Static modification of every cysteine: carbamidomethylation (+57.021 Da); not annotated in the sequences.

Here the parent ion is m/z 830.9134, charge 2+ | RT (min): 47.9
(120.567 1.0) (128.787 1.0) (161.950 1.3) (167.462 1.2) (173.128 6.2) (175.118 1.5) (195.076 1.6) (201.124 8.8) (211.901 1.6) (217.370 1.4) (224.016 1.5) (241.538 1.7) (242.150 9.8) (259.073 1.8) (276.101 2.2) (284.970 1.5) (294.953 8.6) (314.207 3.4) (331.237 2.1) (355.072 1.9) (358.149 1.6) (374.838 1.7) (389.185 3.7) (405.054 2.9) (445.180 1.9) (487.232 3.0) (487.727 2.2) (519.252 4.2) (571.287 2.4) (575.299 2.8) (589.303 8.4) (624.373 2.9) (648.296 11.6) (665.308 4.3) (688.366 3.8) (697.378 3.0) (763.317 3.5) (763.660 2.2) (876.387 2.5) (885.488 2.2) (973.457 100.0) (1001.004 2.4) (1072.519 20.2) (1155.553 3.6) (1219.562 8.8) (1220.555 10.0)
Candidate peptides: {"SLLQM[Oxidation]VPLDEGASER": "high"}
Formula: C69H117N19O26S
Theoretical neutral mass: 1659.8138 Da
Share of listed intensity explained: 79%
Bonds covered: 9 of 14
Assignments:
| m/z | ion |
|---|---|
| 173.13 | a2 |
| 175.12 | y1 |
| 201.12 | b2 |
| 242.15 | internal-LQ |
| 276.10 | internal-QM[Oxidation] |
| 314.21 | b3 |
| 389.19 | internal-LQM[Oxidation] |
| 487.23 | y9²⁺ |
| 519.25 | y5 |
| 571.29 | b5-H2O |
| 589.30 | b5 |
| 624.37 | b6-CH4SO |
| 648.30 | y6 |
| 665.31 | y12-H2O²⁺ |
| 688.37 | b6 |
| 763.32 | y7 |
| 973.46 | y9 |
| 1072.52 | y10 |
| 1219.56 | y11 |
| 1220.56 | y11 iso1 |

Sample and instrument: The material is from Homo sapiens. Proteolysis: trypsin. Precursor fragmentation: HCD.